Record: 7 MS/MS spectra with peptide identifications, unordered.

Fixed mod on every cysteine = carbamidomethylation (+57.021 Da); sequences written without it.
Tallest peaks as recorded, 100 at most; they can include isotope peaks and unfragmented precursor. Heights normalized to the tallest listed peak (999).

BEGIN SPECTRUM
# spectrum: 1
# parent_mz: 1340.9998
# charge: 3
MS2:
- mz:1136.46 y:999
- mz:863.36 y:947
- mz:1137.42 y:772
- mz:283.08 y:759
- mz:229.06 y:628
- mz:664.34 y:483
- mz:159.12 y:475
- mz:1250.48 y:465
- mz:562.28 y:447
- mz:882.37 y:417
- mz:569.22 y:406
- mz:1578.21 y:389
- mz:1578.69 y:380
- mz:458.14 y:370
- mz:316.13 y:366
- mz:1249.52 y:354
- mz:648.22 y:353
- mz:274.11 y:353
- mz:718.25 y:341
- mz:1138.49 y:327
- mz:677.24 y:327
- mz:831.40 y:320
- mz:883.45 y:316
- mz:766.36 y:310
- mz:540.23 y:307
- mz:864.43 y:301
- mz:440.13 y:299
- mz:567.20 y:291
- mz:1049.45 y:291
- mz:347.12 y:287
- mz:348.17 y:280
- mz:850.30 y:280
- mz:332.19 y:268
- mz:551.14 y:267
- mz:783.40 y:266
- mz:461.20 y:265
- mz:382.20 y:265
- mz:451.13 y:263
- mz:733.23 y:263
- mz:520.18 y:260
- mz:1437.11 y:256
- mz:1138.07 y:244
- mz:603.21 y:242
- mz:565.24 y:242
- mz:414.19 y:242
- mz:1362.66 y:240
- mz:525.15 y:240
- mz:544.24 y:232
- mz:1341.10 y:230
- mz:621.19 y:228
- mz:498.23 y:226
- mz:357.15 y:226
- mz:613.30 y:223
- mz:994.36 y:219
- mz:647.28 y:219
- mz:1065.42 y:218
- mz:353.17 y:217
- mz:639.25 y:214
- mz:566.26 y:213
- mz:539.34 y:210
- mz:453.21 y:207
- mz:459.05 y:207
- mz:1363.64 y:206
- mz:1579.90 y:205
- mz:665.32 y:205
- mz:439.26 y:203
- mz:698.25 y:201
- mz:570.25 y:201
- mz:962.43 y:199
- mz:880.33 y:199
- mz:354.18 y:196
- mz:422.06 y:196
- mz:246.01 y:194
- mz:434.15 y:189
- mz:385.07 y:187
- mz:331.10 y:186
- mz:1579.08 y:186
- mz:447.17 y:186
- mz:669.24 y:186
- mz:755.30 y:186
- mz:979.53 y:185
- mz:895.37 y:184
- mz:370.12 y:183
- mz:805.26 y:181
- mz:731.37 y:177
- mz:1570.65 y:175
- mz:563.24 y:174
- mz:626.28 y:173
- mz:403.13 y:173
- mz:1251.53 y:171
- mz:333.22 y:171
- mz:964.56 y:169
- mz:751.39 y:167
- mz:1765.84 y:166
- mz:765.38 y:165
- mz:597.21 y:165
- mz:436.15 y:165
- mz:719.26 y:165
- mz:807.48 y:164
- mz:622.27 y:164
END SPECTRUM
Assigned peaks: imm(W) 159.12; b2 229.06; b3 316.13; y3 332.19; y4 461.20; y5-H2O 544.24; y5 562.28; y5 isotope 563.24; y11^2+ 569.22; b5 603.21; y20^3+ 664.34; y6 677.24; y25^3+ 831.40; y8 863.36; y8 isotope 864.43; y18^2+ 882.37; y9 962.43; y10 1049.45; y11 1136.46; y11 isotope 1137.42; y12 1249.52; y13 1362.66; y13 isotope 1363.64; y33^2+ 1578.21
Likeliest peptide: VESWTTYPGGAPANVACGLVNLGTTAALISSVGEDTEGKK
Conf.: high

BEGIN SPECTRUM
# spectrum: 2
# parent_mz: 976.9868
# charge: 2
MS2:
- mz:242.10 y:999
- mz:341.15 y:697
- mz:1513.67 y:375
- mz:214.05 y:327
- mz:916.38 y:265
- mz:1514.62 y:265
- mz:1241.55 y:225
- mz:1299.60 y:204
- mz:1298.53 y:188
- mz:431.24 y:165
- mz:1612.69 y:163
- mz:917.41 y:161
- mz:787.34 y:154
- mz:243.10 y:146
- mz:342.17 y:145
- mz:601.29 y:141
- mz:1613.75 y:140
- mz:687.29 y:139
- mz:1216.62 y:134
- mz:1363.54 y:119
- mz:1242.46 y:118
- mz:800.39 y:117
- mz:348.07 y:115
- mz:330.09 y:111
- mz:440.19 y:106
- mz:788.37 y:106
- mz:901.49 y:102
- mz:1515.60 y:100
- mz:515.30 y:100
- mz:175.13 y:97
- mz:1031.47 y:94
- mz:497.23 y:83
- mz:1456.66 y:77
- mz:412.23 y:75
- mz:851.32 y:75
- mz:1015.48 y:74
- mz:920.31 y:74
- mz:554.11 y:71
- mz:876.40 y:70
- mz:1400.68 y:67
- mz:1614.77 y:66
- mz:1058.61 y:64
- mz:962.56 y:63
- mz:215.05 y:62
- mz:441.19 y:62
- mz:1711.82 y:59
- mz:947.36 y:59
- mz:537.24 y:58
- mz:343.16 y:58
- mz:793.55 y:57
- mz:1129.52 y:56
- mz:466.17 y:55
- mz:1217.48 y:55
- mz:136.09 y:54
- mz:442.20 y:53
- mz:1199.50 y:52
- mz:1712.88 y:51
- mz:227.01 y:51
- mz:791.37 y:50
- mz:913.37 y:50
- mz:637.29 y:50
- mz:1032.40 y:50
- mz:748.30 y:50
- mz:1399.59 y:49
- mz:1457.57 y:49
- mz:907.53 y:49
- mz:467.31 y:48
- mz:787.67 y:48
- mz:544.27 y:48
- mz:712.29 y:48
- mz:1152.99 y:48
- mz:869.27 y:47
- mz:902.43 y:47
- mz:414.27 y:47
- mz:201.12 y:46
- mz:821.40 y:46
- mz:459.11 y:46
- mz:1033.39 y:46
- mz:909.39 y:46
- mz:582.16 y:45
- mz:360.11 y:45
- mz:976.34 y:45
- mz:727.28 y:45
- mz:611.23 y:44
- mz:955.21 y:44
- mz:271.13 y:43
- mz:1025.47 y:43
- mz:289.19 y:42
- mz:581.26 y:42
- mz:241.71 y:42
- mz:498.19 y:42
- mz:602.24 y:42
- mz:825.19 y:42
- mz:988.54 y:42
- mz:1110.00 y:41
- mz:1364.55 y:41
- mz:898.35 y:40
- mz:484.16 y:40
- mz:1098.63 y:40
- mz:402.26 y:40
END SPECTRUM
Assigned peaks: imm(Y) 136.09; y1 175.13; b2 243.10; y2-H2O 271.13; y2 289.19; y3 402.26; y4-H2O 497.23; y4 515.30; y6 687.29; y7 800.39; y8 901.49; y8 isotope 902.43; y9 1015.48; y10 1129.52; y11-NH3 1199.50; y11 1216.62; y11 isotope 1217.48; y12 1363.54; y12 isotope 1364.55; y14 1613.75; y14 isotope 1614.77
Likeliest peptide: LEPSYFSNNTIGDLINR
Conf.: high

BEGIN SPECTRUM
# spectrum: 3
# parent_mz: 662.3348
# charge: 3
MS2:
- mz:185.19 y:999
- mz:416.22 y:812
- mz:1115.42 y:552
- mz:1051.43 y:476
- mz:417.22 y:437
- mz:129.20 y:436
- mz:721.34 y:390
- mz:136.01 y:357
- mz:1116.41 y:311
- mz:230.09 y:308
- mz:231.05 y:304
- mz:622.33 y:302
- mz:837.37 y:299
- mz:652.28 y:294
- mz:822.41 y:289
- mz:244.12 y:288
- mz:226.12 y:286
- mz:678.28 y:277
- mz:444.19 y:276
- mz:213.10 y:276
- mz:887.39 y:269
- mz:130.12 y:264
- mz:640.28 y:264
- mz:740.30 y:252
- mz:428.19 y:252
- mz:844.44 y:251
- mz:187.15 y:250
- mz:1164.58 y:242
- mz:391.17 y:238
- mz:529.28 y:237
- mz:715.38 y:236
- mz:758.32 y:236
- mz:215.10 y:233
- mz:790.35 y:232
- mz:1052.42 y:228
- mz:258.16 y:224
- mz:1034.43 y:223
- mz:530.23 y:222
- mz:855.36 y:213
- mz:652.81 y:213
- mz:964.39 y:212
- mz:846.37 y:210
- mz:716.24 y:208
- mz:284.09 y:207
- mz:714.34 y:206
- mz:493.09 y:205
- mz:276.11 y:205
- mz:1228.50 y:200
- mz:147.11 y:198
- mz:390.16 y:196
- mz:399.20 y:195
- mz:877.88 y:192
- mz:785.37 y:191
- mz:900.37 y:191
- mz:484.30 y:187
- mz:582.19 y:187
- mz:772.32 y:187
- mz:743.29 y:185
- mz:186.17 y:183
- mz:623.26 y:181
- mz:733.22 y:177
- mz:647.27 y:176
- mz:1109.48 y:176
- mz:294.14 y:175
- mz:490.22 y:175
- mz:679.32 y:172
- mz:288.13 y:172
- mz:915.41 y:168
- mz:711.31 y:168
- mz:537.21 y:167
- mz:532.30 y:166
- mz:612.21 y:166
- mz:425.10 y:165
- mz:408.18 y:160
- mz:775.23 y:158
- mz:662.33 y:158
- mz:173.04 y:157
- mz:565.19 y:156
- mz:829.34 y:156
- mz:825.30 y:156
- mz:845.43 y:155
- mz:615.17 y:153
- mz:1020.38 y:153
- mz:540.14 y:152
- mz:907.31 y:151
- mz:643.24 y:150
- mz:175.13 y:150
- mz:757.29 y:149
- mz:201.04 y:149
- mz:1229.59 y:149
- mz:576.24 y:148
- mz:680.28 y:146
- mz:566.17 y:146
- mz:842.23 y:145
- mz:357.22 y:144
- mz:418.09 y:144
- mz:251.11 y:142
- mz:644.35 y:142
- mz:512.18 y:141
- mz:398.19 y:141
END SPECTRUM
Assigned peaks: y1-H2O 129.20; imm(Y) 136.01; y1 147.11; a2 185.19; b2 213.10; y4-H2O 490.22; y5 622.33; b7-NH3 740.30; b7 757.29; y6 785.37; y14^2+ 822.41; y7 900.37; y9 1115.42; y9 isotope 1116.41; y10 1228.50; y10 isotope 1229.59
Likeliest peptide: VLETADKISQDYNM[Oxidation]TLK
Conf.: very high

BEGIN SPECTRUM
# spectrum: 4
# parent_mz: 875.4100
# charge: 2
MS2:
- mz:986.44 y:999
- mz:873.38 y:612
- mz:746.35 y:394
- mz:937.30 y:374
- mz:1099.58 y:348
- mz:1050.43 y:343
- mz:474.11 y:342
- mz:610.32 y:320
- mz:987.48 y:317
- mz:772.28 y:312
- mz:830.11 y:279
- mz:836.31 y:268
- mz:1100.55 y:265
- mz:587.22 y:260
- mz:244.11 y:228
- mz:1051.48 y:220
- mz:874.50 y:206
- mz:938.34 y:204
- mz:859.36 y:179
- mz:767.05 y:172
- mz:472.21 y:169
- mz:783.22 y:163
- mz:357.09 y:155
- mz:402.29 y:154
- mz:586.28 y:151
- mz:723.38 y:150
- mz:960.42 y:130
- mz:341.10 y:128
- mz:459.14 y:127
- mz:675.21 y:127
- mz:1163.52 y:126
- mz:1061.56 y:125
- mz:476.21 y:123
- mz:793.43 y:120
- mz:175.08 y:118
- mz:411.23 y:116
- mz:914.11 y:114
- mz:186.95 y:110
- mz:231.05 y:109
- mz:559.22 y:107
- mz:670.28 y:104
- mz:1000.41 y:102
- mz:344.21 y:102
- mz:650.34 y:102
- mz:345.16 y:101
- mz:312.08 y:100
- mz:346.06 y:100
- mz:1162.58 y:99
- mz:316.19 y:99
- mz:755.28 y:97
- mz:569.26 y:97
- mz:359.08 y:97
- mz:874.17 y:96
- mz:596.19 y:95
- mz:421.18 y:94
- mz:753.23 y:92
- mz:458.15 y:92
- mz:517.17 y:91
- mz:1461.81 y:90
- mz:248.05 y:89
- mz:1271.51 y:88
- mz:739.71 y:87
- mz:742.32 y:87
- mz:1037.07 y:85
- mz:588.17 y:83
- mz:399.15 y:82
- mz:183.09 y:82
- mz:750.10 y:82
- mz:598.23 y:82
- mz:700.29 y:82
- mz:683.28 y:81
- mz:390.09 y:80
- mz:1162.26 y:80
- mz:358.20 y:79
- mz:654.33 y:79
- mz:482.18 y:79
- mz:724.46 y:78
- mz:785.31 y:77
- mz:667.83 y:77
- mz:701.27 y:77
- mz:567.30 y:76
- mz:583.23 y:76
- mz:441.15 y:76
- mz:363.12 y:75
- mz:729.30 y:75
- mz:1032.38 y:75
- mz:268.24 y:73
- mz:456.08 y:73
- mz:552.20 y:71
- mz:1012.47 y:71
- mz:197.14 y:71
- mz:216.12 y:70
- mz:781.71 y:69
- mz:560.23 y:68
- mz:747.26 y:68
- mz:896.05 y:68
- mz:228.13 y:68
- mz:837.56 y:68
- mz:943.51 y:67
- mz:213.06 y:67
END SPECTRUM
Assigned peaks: y1 175.08; a3 316.19; b3 344.21; y3 421.18; b4-H2O 441.15; b4 459.14; a5 559.22; b5-H2O 569.26; b5 587.22; b5 isotope 588.17; y5 650.34; b6-NH3 683.28; b6 700.29; a7 785.31; y6 836.31; y7 937.30; y7 isotope 938.34; y8-H2O 1032.38; y8 1050.43; y8 isotope 1051.48; y9 1163.52
Likeliest peptide: IDDDQIITWNDM[Oxidation]VR
Conf.: very high

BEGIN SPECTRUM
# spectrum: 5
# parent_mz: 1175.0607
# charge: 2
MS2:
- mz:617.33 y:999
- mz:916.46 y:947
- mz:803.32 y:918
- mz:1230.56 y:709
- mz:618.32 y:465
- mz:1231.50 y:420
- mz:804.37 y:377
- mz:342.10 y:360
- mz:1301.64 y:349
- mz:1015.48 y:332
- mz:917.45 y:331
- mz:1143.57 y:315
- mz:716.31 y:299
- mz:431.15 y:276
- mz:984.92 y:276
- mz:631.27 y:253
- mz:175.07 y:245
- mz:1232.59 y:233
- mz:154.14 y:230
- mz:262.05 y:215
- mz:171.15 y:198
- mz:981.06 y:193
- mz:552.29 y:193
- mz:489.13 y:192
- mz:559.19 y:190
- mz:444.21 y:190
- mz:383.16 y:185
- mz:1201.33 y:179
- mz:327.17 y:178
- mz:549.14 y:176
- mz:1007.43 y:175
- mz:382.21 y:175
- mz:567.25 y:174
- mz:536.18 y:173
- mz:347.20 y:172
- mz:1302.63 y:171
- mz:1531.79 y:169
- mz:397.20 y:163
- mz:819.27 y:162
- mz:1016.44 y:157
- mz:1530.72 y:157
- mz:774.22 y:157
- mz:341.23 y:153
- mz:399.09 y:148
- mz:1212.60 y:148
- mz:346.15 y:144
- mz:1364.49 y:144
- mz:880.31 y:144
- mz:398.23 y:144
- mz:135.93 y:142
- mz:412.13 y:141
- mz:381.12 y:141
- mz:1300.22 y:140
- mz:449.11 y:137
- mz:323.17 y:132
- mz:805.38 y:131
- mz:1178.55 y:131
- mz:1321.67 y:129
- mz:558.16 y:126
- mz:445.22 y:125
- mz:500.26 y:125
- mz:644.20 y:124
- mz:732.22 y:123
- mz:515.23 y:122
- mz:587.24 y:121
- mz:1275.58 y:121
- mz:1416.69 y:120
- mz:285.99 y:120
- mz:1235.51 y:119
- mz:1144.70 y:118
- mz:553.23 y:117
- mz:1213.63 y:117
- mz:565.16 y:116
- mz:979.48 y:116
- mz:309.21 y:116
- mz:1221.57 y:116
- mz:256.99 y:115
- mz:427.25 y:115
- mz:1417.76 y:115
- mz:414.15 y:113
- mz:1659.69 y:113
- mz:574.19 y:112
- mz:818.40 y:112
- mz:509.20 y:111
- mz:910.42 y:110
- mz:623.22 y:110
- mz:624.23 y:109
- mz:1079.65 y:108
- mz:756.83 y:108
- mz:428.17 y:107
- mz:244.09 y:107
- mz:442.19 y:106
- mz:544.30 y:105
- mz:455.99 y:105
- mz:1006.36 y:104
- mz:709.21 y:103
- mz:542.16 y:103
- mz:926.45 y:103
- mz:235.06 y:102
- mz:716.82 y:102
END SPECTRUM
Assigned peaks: y1 175.07; b3-H2O 244.09; b3 262.05; a4 347.20; y3-NH3 414.15; y3 431.15; y4-H2O 542.16; y5 617.33; y5 isotope 618.32; y6 716.31; y7 803.32; y7 isotope 804.37; b8 819.27; y8 916.46; y8 isotope 917.45; y9 1015.48; y9 isotope 1016.44; y10 1143.57; y10 isotope 1144.70; y11-H2O 1212.60; y11-H2O isotope 1213.63; y11 1230.56; y11 isotope 1231.50; y12 1416.69; y12 isotope 1417.76; y13 1530.72; y13 isotope 1531.79; y14 1659.69
Likeliest peptide: FGGLDAEENWSQVLSVGEQQR
Conf.: very high

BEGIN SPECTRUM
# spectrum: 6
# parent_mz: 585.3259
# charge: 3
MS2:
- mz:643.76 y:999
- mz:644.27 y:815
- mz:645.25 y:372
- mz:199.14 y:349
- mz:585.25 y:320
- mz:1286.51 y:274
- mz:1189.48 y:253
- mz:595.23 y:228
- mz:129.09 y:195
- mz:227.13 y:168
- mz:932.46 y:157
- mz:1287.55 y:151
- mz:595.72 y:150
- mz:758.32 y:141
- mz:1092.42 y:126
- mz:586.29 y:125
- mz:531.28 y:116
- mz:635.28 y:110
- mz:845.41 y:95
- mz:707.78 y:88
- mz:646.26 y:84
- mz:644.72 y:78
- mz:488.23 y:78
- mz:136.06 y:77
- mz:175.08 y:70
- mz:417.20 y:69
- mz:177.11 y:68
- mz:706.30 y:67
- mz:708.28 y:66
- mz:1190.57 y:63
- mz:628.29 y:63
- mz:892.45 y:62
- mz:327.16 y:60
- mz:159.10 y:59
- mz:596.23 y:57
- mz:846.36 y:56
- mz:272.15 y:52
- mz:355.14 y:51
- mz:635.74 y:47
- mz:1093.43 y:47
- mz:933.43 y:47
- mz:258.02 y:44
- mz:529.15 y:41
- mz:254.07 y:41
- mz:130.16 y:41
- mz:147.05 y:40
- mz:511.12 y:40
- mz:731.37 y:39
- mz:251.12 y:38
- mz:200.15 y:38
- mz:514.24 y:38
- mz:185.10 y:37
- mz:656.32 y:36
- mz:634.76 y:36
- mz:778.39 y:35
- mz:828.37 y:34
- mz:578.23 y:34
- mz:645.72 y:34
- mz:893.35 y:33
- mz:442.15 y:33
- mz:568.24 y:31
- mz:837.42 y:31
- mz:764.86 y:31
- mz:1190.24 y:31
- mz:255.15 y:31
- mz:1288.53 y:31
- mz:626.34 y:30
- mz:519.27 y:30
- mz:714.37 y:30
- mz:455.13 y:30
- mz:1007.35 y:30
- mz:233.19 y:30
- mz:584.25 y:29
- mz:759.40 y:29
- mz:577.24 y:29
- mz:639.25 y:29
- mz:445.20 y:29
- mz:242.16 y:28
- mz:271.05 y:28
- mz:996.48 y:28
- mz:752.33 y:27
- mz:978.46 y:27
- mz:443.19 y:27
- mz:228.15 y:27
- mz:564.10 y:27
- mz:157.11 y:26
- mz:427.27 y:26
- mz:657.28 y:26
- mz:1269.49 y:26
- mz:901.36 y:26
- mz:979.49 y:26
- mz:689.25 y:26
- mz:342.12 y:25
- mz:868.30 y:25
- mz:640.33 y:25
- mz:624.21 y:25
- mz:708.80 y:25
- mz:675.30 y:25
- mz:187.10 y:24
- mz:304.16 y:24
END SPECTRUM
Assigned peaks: y1 175.08; a2 199.14; b2 227.13; y2 304.16; y3 417.20; y4-NH3 514.24; y4 531.28; y10^2+ 595.23; y5-NH3 628.29; y11-NH3^2+ or y11-H2O^2+ 635.28; y11^2+ 643.76; y5 645.25; y12^2+ 707.78; y6 758.32; y6 isotope 759.40; y7 845.41; y7 isotope 846.36; y8 932.46; y8 isotope 933.43; b9-H2O 978.46; b9 996.48; y9 1092.42; y9 isotope 1093.43; y10 1189.48; y11 1286.51; y11 isotope 1287.55
Likeliest peptide: LLIKPPCSSINNLER
Conf.: very high

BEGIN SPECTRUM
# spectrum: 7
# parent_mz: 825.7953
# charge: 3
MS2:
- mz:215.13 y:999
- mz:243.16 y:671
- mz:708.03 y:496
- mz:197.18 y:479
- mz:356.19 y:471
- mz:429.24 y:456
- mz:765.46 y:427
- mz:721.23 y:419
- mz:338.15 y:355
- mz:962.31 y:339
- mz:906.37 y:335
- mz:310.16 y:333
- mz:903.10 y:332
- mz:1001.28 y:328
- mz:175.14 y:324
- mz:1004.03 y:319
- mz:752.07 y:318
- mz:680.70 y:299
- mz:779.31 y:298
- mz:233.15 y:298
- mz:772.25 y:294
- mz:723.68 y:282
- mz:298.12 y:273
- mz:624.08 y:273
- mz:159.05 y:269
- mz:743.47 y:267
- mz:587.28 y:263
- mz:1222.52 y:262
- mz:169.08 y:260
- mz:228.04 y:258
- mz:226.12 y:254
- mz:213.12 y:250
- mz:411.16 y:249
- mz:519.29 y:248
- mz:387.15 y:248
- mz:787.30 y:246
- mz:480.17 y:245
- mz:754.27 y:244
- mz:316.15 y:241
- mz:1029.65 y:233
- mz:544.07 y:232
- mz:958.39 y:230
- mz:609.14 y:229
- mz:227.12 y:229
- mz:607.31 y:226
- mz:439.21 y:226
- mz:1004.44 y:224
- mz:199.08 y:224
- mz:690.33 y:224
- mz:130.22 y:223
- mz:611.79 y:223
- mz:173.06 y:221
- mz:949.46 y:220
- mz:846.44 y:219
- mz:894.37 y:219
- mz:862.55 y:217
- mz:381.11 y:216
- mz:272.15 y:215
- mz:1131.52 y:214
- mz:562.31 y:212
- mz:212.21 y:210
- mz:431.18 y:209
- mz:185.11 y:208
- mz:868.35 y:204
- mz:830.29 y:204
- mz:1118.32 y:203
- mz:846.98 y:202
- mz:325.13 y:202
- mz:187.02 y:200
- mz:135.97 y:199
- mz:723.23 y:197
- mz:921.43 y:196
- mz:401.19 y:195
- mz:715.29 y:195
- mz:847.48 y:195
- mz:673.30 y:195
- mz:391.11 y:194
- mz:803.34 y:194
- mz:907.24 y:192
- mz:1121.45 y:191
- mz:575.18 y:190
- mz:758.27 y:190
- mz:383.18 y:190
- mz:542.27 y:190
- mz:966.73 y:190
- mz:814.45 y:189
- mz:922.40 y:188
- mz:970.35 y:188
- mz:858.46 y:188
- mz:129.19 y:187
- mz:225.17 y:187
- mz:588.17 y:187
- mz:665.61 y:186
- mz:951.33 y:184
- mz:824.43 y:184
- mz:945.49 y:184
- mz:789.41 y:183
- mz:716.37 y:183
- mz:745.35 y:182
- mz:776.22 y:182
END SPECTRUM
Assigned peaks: a2 215.13; b2-H2O 225.17; y2 233.15; b2 243.16; b3-H2O 338.15; b3 356.19; y4 429.24; b13^2+ 721.23; b14^2+ 789.41; y15^2+ or b15^2+ 846.44; y16^2+ 903.10; b9 970.35; y18^2+ 1004.03
Likeliest peptide: EIILDSIADKVNEHLDLKPVLT
Conf.: high

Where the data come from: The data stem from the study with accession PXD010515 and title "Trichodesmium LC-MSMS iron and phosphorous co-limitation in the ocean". Source species: Trichodesmium erythraeum IMS101. Protein cleavage by trypsin. Instrument = Orbitrap Fusion. Fragments were measured at unit resolution, so match them within 0.5 m/z.